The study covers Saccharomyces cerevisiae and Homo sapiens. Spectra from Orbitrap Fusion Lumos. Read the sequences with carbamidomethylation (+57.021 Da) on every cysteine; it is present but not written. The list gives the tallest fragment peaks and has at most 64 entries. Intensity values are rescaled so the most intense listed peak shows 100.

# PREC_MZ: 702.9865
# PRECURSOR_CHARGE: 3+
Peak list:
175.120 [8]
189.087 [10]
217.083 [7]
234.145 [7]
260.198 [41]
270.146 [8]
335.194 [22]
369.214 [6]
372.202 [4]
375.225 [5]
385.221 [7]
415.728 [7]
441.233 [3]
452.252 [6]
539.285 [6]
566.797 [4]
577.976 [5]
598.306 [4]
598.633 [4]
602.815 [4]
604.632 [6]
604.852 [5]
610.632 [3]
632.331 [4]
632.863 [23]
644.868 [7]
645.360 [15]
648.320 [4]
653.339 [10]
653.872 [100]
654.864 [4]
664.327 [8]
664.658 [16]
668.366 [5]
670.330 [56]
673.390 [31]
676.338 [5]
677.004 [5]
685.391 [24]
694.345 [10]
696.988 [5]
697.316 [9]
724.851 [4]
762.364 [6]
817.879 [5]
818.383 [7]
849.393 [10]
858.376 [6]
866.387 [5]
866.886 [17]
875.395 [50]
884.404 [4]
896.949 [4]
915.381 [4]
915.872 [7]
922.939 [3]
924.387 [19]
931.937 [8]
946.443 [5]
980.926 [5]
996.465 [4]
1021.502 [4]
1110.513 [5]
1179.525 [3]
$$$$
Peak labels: 189.087 (a2), 217.083 (b2), 260.198 (y2), 375.225 (y3), 415.728 (b7++), 648.320 (y6), 670.330 (prec-H3PO4+++), 696.988 (prec-H2O+++), 697.316 (prec-NH3+++), 724.851 (b13-H3PO4++), 762.364 (y7), 817.879 (b15-H3PO4++), 818.383 (b15-H3PO4++ M+1), 849.393 (y8), 875.395 (b16-H3PO4++), 896.949 (y16-H3PO4++), 915.381 (b16-H2O++), 915.872 (b16-NH3++), 924.387 (b16++), 931.937 (b17-H3PO4++), 980.926 (b17++), 996.465 (y9), 1110.513 (y10), 1179.525 (y11-H3PO4)
Hits:
#1 SESNKRKS[Phospho]NFSNSADDIK, 0.65
#2 SES[Phospho]NKRKSNFSNSADDIK, 0.30
The peaks do not settle the modification site.
Precursor neutral mass: 2105.938 Da